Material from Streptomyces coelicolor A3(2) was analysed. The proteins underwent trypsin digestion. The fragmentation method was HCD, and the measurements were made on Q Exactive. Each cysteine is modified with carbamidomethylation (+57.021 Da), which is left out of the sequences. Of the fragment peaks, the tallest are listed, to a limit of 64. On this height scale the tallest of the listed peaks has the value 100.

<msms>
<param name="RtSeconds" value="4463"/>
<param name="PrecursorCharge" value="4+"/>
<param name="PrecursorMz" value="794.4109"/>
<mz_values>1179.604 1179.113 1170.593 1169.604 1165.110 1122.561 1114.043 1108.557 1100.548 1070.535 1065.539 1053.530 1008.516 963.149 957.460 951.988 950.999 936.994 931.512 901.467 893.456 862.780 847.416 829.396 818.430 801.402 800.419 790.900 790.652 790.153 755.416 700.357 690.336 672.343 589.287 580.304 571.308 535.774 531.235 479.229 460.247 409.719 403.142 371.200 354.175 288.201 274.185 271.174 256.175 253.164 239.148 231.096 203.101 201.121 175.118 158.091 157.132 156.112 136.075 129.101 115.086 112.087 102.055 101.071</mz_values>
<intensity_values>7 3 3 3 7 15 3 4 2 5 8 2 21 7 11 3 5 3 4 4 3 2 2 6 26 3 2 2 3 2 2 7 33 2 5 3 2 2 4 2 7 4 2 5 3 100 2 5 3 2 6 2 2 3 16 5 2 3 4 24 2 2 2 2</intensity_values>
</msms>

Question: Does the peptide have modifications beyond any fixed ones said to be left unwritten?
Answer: None.

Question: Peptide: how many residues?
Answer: Number of residues: 27.

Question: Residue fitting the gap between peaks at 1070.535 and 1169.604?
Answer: Observed 99.069, residue mass 99.068, matched to valine (V).

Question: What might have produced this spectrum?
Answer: VRDLSEEQLVAIREYVDNNIKTEGDLR
Chance of being right: 0.99

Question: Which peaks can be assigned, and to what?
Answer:
288.201: y2
690.336: y6
818.430: y7
1008.516: b17++
175.118: y1
1122.561: b19++
957.460: b8
1065.539: b18++
460.247: y4
963.149: b25+++
700.357: b6
1165.110: y20-NH3++
829.396: b7
239.148: b2-NH3
271.174: y2-NH3
1070.535: b9
371.200: b3
589.287: y5
950.999: b16++
158.091: y1-NH3
136.075: immonium Y
901.467: b15++
409.719: y7++
931.512: y8
580.304: y10++
201.121: int. LS
801.402: y7-NH3
1170.593: b20-NH3++
1114.043: b19-NH3++
1169.604: b10
354.175: b3-NH3
256.175: b2
112.087: immonium R-NH3
102.055: immonium E
479.229: b8++
101.071: immonium Q
571.308: b5
231.096: int. TE
403.142: int. TEGD
800.419: y7-H2O
203.101: int. TE-CO
862.780: b22+++
755.416: b13++
535.774: b9++
790.153: precursor-NH3++++

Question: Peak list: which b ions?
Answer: b2, b3, b5, b6, b7, b8, b9, b10, b13, b15, b16, b17, b18, b19, b22 and b25.